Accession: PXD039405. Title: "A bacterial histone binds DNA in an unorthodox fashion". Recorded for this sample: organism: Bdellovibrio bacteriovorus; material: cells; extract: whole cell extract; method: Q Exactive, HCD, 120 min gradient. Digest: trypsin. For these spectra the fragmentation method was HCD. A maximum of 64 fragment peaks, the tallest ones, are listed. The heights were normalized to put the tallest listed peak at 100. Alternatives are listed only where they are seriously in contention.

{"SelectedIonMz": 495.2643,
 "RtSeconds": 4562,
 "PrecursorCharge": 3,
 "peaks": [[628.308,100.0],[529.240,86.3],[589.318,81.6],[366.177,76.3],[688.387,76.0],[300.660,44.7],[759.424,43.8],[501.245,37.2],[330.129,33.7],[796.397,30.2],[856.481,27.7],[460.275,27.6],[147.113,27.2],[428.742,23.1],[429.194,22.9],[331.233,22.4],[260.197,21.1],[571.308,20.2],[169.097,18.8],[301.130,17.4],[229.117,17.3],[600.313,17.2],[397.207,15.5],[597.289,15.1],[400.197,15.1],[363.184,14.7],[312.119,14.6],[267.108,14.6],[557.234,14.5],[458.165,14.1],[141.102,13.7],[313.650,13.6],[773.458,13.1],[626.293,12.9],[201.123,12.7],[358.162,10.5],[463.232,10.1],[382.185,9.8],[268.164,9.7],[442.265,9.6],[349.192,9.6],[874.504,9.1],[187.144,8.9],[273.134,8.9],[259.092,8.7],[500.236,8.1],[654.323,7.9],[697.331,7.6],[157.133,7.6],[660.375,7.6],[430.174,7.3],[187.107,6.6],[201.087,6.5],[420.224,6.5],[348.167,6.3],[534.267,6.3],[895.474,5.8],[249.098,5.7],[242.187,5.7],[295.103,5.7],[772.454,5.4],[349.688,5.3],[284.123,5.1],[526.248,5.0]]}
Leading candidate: VEHYVPAVEEAIK (very high)
PTMs: none
Elemental formula: C68H106N16O21
Error: -0.5 ppm
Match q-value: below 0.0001
Order not shown by the fragments: V1-E2
Labelled peaks:
141.102 → int(PA-28)
147.113 → y_1
169.097 → int(PA)
201.087 → int(EA)
201.123 → a_2
229.117 → b_2
242.187 → y_2-18
249.098 → int(EH-18)
259.092 → int(EE)
260.197 → y_2
267.108 → int(EH)
268.164 → int(VPA)
273.134 → int(HY-28)
301.130 → int(HY)
312.119 → int(EEA-18)
330.129 → int(EEA)
331.233 → y_3
348.167 → b_3-18
358.162 → int(VEE)
363.184 → b_6^2
366.177 → b_3
397.207 → int(PAVE)
400.197 → int(HYV)
420.224 → y_8-17^2
428.742 → y_8^2
429.194 → int(AVEE)
430.174 → int(EHY)
442.265 → y_4-18
460.275 → y_4
501.245 → a_4
526.248 → int(PAVEE)
529.240 → b_4
571.308 → y_5-18
589.318 → y_5
597.289 → int(PAVEEA)
600.313 → a_5
628.308 → b_5
688.387 → y_6
759.424 → y_7
796.397 → b_7
856.481 → y_8
895.474 → b_8